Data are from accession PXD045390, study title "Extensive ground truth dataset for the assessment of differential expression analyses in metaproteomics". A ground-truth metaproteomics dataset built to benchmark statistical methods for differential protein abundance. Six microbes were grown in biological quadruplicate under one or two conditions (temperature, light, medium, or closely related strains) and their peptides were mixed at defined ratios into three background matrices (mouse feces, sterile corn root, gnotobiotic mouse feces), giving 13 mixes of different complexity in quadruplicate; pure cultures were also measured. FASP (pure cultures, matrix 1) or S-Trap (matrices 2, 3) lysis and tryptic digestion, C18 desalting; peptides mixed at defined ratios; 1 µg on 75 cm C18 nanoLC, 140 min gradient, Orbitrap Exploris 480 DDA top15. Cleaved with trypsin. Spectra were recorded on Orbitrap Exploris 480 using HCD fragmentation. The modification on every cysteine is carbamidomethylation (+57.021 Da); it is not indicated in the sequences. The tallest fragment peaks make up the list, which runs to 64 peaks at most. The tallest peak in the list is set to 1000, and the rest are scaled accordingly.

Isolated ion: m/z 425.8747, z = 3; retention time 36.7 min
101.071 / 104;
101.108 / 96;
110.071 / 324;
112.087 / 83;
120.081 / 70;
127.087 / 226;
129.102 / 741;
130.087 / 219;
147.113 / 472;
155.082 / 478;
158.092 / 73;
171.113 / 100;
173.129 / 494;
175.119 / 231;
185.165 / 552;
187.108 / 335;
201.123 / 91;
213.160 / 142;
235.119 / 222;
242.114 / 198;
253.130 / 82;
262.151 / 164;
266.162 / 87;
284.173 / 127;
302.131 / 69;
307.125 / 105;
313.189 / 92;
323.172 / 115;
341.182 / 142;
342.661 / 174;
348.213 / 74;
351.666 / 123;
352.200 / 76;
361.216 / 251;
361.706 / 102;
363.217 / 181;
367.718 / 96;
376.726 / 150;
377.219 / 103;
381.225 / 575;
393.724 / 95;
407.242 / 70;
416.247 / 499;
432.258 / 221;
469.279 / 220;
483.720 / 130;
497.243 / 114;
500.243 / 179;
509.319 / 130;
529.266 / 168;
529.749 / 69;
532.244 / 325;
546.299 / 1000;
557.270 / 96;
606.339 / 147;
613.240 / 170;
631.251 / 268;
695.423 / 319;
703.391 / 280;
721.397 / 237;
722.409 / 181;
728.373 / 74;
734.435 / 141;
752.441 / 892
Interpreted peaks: 546.299 = y5; 110.071 = immonium H; 631.251 = b6; 361.216 = y3; 175.119 = y1; 432.258 = y4; 613.240 = b6-H2O; 262.151 = y2; 307.125 = b6-H2O^2+; 112.087 = immonium R-NH3; 158.092 = y1-NH3
Peptide: TGHSM[+15.9949]TVNAVSR
P(correct): 0.99
Monoisotopic mass: 1274.6037 Da; Precursor error: -1.1 ppm; Matched intensity: 20%; Precursor neutral mass: 1274.602 Da; Stretches of unproven order: T1-T6